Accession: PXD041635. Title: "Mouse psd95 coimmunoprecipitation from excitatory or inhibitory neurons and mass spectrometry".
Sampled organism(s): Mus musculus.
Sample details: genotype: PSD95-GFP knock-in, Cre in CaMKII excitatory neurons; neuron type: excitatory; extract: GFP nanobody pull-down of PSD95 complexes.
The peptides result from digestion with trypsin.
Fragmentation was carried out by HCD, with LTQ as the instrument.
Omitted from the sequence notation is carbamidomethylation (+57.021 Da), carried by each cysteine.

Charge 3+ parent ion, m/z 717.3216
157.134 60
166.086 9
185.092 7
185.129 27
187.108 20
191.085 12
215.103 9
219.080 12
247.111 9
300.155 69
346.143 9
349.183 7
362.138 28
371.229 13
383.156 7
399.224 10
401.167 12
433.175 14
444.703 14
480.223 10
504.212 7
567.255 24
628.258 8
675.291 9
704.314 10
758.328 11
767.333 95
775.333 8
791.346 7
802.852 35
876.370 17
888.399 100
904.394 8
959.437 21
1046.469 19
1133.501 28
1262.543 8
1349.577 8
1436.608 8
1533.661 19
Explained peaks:
| m/z | ion |
|---|---|
| 349.183 | y3 |
| 480.223 | y4 |
| 567.255 | y5 |
| 704.314 | y6 |
| 791.346 | y7 |
| 444.703 | y8 2+ |
| 959.437 | y9 |
| 1046.469 | y10 |
| 1133.501 | y11 |
| 1349.577 | y13 |
| 675.291 | y13 2+ |
| 1436.608 | y14 |
| 1533.661 | y15 |
| 767.333 | y15 2+ |
| 802.852 | y16 2+ |
| 876.370 | y17 2+ |
| 185.129 | b2 |
| 300.155 | b3 |
| 399.224 | b4 |
| 758.328 | y15-H2O 2+ |
| 157.134 | a2 |
| 371.229 | a4 |
| 185.092 | int(PS) |
| 187.108 | int(DV-CO) |
| 191.085 | int(M[+15.9949]A-CO) |
| 215.103 | int(DV) |
| 219.080 | int(M[+15.9949]A) |
| 247.111 | int(VM[+15.9949]) |
| 362.138 | int(DVM[+15.9949]) |
| 401.167 | int(PSSE) |
| 433.175 | int(DVM[+15.9949]A) |
What it could be:
1) AIDVM[+15.9949]APSSESSAPSHSMSSR	firm, 99%
Mods: oxidation on M5
Formula: C85H140N26O35S2
Intensity explained: 80%
From protein: Isoform 2 of Disks large-associated protein 4 (Dlgap4, B1AZP2-2)
Location: 688-708
Organism: Mus musculus